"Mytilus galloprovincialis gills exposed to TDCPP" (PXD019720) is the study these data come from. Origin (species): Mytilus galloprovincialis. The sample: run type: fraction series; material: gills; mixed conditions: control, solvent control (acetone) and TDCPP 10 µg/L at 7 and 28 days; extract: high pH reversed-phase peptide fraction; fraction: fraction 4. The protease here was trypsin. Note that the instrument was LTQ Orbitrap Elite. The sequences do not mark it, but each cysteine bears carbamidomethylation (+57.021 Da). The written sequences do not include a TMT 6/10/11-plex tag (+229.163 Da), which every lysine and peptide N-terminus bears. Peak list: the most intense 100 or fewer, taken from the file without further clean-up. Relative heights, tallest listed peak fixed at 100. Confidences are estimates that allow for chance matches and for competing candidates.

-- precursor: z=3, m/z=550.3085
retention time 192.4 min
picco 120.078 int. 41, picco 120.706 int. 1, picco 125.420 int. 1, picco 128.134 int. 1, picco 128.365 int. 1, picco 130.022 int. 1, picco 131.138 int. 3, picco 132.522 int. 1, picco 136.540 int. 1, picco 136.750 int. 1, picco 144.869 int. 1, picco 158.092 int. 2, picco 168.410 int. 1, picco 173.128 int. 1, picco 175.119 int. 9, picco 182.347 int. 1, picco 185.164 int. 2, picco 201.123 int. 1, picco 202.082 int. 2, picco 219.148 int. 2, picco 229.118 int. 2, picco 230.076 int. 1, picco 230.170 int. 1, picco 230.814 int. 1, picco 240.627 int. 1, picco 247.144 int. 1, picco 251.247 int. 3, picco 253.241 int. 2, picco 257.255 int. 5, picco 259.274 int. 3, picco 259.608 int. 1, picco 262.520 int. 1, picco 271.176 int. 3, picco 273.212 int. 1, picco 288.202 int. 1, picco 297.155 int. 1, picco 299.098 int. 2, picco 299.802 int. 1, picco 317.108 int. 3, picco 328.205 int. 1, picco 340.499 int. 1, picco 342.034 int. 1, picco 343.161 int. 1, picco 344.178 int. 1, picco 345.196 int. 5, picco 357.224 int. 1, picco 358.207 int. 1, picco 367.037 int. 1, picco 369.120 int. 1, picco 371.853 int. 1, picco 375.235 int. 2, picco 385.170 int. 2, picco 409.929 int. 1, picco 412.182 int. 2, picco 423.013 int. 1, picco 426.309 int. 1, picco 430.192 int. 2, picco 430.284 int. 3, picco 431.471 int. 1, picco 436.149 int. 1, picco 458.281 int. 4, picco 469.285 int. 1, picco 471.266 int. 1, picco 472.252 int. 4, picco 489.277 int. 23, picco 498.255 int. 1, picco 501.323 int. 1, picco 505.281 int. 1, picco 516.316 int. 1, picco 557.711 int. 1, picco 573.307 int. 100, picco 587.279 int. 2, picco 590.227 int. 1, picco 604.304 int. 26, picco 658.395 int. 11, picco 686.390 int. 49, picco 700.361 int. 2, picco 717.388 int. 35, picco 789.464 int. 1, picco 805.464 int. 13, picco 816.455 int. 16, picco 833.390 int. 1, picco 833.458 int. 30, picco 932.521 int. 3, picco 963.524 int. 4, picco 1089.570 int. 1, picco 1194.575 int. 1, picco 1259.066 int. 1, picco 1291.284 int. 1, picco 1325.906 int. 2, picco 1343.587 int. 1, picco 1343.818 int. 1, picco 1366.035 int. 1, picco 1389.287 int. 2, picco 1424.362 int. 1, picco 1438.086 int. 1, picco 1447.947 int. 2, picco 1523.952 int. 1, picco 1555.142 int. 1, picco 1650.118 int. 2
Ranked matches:
#1 DLDLFVLDNSIR	99%
Modifications: only the fixed ones | Monoisotopic mass: 1647.9035 Da | Matched intensity: 85% | Cleavages seen: 11 of 11 | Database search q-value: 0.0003 | Neutral mass: 1647.904 Da
Peak assignments: 573.307 is b3; 686.390 is b4; 120.078 is F immonium; 717.388 is y6; 833.458 is b5; 604.304 is y5; 489.277 is y4; 816.455 is y7; 805.464 is a5; 658.395 is a4; 175.119 is y1; 345.196 is b1; 458.281 is b2; 963.524 is y8; 472.252 is y4-NH3; 131.138 is reporter; 932.521 is b6; 271.176 is y2-NH3; 317.108 is DNS internal; 430.284 is a2; 587.279 is y5-NH3; 375.235 is y3; 158.092 is y1-NH3; 229.118 is LD internal; 219.148 is FV-CO internal; 299.098 is DNS-H2O internal; 202.082 is NS internal; 700.361 is y6-NH3; 430.192 is LDNS internal; 230.170 is whole tag; 358.207 is y3-NH3; 230.076 is DN internal; 343.161 is LDN internal; 128.134 is reporter; 173.128 is SI-CO internal; 247.144 is FV internal; 471.266 is y4-H2O; 288.202 is y2; 201.123 is SI internal; 357.224 is y3-H2O